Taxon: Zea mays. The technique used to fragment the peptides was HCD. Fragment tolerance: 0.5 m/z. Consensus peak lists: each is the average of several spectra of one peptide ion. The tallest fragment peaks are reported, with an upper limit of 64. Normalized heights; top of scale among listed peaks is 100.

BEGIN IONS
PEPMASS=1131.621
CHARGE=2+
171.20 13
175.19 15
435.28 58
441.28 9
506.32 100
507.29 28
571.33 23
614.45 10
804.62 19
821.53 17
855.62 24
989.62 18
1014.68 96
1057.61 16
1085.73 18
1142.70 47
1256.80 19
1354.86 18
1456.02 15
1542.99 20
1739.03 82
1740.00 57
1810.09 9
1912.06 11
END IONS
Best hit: DHVTAPVSTVLGAPLGSVAETIK, probability 0.90
PTMs: none
Monoisotopic mass: 2261.2267 Da
Explained intensity: 81%
Ion assignments:
m/z 506.32: b5-H2O+
m/z 1014.68: y10+
m/z 1739.03: y18+
m/z 435.28: b4-H2O+
m/z 1740.00: y18+ isotope
m/z 1142.70: y12+
m/z 507.29: b5-H2O+ isotope
m/z 1542.99: y16+
m/z 804.62: y8+
m/z 989.62: b10-H2O+
m/z 1354.86: y14+
m/z 1085.73: y11+
m/z 821.53: y17++
m/z 1456.02: y15+
m/z 1810.09: y19+